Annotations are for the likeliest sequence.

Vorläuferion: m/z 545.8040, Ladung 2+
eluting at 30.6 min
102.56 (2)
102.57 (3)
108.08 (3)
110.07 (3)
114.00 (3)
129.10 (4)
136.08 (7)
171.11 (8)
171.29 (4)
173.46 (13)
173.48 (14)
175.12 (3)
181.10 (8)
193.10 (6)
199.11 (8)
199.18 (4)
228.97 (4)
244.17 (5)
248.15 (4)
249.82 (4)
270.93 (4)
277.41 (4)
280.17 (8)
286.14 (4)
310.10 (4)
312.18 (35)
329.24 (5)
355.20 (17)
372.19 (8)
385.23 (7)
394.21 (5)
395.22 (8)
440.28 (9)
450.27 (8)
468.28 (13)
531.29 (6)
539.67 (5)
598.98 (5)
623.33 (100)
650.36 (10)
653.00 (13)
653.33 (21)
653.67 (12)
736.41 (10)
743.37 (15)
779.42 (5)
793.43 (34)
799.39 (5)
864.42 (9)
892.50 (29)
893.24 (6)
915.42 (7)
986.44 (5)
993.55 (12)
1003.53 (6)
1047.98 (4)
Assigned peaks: [(175.12, "y1 +R"), (312.18, "y2 +H"), (623.33, "y5 +PVD"), (736.41, "y6 +I"), (793.43, "y7 +G"), (892.50, "y8 +V"), (993.55, "y9 +T"), (199.11, "b2 +PT"), (355.20, "b4 +VG"), (468.28, "b5 +I"), (779.42, "b8 +PVD"), (181.10, "b2-H2O"), (280.17, "b3-H2O"), (450.27, "b5-H2O"), (171.11, "a2"), (440.28, "a5"), (110.07, "immonium H")]
Top candidate: PTVGIPVDHR (confident)
Mods: none
Chemical formula: C48H79N15O14
Monoisotopic mass: 1089.5931 Da
Mass error: +0.3 ppm
Matched intensity: 55%
Cleavages seen: 7 of 9
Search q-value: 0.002
Protein match: 60S ribosomal protein L13 (rpl13b, B6JYE7)
Species: Schizosaccharomyces japonicus
Neutral mass: 1089.593 Da
Peptide ends: one end was not made by the enzyme

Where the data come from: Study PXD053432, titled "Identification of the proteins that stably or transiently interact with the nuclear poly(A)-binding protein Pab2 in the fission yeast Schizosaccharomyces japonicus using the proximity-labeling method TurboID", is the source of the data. Species of origin: Schizosaccharomyces japonicus. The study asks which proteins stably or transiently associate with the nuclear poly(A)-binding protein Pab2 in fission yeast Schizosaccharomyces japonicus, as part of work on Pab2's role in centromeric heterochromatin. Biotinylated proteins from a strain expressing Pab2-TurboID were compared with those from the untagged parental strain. Cells lysed in RIPA buffer; biotinylated proteins captured on streptavidin beads, trypsin-digested, desalted on SOLAµ plates; label-free nanoLC-MS/MS (Easy-nLC 1200, 60-min C18 gradient) on Orbitrap Fusion; MaxQuant search. Experimental condition: material: vegetative cells; genotype: parental strain (untagged); treatment: no bait (parental control); extract: streptavidin enrichment of biotinylated proteins. Digest: trypsin. Instrument used: Orbitrap Fusion. Fragmentation used: HCD.